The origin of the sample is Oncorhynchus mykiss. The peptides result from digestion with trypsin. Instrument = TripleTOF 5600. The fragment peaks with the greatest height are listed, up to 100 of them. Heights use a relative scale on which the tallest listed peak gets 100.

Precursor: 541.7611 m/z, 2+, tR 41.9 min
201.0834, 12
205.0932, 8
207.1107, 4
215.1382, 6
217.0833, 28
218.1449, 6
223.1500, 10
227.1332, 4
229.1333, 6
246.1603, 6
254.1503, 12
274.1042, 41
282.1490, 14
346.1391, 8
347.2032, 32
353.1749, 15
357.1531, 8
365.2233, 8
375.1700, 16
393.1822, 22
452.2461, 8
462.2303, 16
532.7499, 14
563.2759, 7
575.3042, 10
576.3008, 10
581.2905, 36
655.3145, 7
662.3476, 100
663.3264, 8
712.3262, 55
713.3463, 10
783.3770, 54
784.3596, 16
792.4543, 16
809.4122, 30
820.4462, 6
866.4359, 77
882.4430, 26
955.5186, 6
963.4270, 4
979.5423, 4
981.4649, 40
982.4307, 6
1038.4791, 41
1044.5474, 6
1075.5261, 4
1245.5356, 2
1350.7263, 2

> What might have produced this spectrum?
TDGFSLDTAR (99%)

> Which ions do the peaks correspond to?
246.16 y2, 347.20 y3, 462.23 y4, 662.35 y6, 809.41 y7, 866.44 y8, 981.46 y9, 217.08 b2, 274.10 b3, 229.13 y2-NH3, 532.75 parent-H2O^2

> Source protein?
Calpain catalytic domain-containing protein (A0A8K9Y6T0), residues 813 to 822; number of other genes with the same peptide: 8.

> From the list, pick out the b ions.
b2 and b3.

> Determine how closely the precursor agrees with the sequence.
The calculated m/z equals 541.7593; accordingly, the error equals +3.4 ppm.

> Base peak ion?
For m/z 662.3476, the assignment is y6: the last 6 residues (SLDTAR), charge 1+.